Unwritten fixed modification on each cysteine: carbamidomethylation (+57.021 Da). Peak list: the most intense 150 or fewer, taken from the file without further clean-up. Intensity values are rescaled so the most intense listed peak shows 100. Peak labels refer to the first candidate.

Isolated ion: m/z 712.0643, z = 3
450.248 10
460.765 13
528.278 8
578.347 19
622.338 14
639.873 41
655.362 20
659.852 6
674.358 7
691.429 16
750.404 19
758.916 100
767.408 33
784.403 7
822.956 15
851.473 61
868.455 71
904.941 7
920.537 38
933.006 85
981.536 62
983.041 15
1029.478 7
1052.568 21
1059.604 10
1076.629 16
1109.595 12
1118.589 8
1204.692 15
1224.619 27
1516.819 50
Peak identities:
450.248: y3
460.765: y7++
578.347: y4
622.338: y16+++
655.362: y17+++
659.852: y11++
691.429: y5
750.404: y13-NH3++
758.916: y13++
822.956: y14++
851.473: y15++
920.537: y7
933.006: y16++
1059.604: y9-NH3
1076.629: y9
1204.692: y10
1516.819: y13
Candidate: GIVYGKPTNQGVTQLKFQR - 0.99
Theoretical neutral mass: 2133.1695 Da
Precursor mass error: +0.7 ppm
Cleavages seen: 12 of 18
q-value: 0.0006
Precursor neutral mass: 2133.171 Da
Residues the ladder does not order: G1-I2, P7-T8, G11-V12, T13-Q14, F17-R19

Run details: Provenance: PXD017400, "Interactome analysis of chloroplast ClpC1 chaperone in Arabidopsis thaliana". Organism of origin: Arabidopsis thaliana. Conditions of this sample: material: rosette leaf, StrepTactin affinity eluate. Proteins were proteolysed with trypsin. The instrument used was Q Exactive.